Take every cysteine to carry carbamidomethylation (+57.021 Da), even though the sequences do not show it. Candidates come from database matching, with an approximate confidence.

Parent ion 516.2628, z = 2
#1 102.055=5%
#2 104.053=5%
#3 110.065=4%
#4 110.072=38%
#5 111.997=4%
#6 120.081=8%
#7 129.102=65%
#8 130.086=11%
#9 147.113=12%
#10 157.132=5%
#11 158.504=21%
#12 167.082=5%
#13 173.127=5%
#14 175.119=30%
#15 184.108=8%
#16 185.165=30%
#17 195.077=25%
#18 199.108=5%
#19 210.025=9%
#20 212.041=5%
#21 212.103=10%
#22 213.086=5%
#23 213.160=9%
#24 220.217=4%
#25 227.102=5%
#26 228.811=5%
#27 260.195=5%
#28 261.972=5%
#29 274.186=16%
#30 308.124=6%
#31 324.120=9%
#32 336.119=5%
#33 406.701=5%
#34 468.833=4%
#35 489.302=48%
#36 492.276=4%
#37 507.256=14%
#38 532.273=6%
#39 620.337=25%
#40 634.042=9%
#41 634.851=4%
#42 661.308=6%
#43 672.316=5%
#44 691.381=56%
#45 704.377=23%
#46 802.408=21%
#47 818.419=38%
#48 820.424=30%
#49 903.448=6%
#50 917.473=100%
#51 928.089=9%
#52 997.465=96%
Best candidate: NPEAMAASLK (near certain)
Formula: C43H74N12O15S
Calculated mass: 1030.5117 Da
Precursor mass error: -0.7 ppm
Intensity explained: 52%
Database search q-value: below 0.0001
From protein: Acetyl-coenzyme A carboxylase carboxyl transferase subunit alpha (accA, P0ABD6)
Residues: 278-287
Interpreted peaks: 917.473 -> y9, 129.102 -> y1-H2O, 691.381 -> y7, 489.302 -> y5, 820.424 -> y8, 195.077 -> b2-NH3, 620.337 -> y6, 802.408 -> y8-H2O, 507.256 -> prec-H2O^2, 147.113 -> y1, 130.086 -> y1-NH3, 212.103 -> b2, 324.120 -> b3-NH3, 184.108 -> a2, 102.055 -> imm. E, 227.102 -> PE internal, 199.108 -> PE-CO internal, 104.053 -> imm. M, 260.195 -> y2

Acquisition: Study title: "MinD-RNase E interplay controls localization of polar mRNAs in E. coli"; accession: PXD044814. The sample comes from Escherichia coli. Recorded for this sample: strain: chi1488 (minicell-producing); material: minicells (cell poles); extract: anti-GFP pull-down of MS2-GFP-bound RNA, on-bead tryptic digest. The protease here was trypsin. For these measurements the instrument was Q Exactive Plus. These are deconvoluted peaks, so an ion of higher charge, the precursor included, can appear at its 1+ m/z.